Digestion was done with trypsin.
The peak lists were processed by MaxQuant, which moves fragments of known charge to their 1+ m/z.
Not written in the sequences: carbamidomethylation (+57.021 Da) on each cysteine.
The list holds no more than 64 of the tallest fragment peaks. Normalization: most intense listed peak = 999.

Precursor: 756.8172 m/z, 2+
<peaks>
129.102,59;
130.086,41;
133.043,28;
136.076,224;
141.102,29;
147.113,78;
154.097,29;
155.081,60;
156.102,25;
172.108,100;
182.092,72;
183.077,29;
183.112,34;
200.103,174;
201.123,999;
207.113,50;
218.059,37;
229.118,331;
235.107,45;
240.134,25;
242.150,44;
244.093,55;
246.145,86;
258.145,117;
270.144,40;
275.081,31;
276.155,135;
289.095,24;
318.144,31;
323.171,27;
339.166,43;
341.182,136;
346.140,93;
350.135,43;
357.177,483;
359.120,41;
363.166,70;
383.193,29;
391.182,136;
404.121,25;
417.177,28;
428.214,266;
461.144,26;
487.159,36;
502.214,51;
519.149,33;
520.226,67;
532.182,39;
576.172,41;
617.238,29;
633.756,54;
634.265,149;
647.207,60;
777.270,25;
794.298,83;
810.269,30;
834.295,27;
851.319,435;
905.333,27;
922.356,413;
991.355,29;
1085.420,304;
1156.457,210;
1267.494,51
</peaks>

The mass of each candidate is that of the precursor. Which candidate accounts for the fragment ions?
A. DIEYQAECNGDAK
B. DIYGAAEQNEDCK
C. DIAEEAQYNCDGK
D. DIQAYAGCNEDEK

(D)
Matched fragment ions of the b and y series: 2 for A, 3 for B, 2 for C and 13 for D.

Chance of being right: 0.99
Marked peaks:
* 129.10 = y1-H2O
* 130.09 = y1-NH3
* 133.04 = imm(C(cam))
* 136.08 = imm(Y)
* 147.11 = y1
* 172.11 = int QA-CO
* 200.10 = int QA
* 201.12 = a2
* 207.11 = int AY-CO
* 218.06 = int GC
* 229.12 = b2
* 235.11 = int AY
* 242.15 = int IQ
* 244.09 = int NE
* 258.15 = y2-H2O
* 275.08 = int CN
* 276.16 = y2
* 289.10 = int AGC
* 339.17 = b3-H2O
* 357.18 = b3
* 359.12 = int NED
* 363.17 = int QAY
* 391.18 = y3
* 404.12 = int CNE
* 428.21 = b4
* 461.14 = int GCNE
* 502.21 = y4-H2O
* 519.15 = int CNED
* 520.23 = y4
* 617.24 = y5-NH3
* 633.76 = y11-H2O++
* 634.27 = y5
* 777.27 = y6-NH3
* 794.30 = y6
* 834.30 = y7-NH3
* 851.32 = y7
* 905.33 = y8-NH3
* 922.36 = y8
* 1085.42 = y9
* 1156.46 = y10
* 1267.49 = y11-NH3